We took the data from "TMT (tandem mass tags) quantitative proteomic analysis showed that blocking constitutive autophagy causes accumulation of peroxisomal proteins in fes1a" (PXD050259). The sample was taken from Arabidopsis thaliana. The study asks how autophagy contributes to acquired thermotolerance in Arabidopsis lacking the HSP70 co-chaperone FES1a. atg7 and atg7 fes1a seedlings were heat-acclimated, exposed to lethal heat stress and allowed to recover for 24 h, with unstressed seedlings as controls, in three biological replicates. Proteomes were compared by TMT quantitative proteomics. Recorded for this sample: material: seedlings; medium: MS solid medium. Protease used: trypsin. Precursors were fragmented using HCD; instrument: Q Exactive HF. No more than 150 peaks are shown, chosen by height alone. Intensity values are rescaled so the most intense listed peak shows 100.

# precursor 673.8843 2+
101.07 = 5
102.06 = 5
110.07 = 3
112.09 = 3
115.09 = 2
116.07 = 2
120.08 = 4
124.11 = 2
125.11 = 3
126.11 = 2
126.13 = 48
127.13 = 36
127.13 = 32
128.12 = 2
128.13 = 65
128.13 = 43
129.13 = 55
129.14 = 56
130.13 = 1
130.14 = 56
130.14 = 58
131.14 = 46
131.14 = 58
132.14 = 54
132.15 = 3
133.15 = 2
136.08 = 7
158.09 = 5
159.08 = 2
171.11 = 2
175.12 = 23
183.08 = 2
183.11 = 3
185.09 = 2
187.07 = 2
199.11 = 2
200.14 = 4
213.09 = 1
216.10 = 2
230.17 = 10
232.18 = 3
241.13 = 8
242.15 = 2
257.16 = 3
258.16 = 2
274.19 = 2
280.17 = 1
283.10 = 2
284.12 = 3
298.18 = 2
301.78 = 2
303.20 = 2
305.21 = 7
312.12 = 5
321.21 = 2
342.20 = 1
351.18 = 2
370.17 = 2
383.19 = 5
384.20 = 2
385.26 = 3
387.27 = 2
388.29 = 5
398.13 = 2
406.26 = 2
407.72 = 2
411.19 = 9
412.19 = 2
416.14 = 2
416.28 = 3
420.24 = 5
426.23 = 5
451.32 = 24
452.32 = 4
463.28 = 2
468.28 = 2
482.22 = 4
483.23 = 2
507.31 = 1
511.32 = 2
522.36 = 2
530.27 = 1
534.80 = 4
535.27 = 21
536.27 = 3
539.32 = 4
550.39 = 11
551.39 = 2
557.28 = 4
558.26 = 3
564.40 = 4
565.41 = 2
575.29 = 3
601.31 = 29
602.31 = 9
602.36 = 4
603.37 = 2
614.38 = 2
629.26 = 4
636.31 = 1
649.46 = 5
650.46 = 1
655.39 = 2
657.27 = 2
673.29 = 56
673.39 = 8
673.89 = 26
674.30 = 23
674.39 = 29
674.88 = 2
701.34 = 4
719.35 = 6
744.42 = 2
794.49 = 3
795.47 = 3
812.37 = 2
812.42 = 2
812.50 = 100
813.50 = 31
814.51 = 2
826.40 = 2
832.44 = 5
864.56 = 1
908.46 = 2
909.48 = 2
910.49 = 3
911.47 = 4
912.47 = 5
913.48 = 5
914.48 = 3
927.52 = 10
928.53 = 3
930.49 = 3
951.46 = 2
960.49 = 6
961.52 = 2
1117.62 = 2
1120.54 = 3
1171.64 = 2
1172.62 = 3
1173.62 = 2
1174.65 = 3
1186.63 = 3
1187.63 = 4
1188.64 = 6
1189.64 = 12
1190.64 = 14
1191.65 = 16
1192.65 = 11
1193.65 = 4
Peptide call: (tmtpro)-DDPSLQIVR
Reliability: 99%
Modifications: a TMTpro tag on the N-terminus | Formula: C52[13C]7H100N14[15N]2O19 | Precursor error: +1.1 ppm | Intensity explained: 66% | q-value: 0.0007 | Protein match: Uncharacterized protein At2g34460, chloroplastic (At2g34460, Q8H124) | Position in protein: 89-97
Interpreted peaks: y1 175.12, y2 274.19, y3 387.27, y7 812.50, y8 927.52, b1 420.24, b2 535.27, b4 719.35, b5 832.44, b6 960.49, y1-NH3 158.09, y2-NH3 257.16, y7-H2O 794.49, y7-NH3 795.47, b4-H2O 701.34, p++ 673.89, internal-PSL-H2O 280.17, internal-PSL 298.18, internal-PSLQ 426.23, internal-PSLQI 539.32, Q immonium 101.07, R-NH3 immonium 112.09, whole tag 305.21, reporter ion 126.13, reporter ion 127.13, reporter ion 127.13, reporter ion 128.13, reporter ion 128.13, reporter ion 129.13, reporter ion 129.14, reporter ion 130.14, reporter ion 130.14, reporter ion 131.14, reporter ion 131.14, reporter ion 132.14, reporter ion 132.15, reporter ion 133.15, b2 13C 536.27, p++ 13C 674.39, p++ 13C2 674.88, y7 13C 813.50, y8 13C 928.53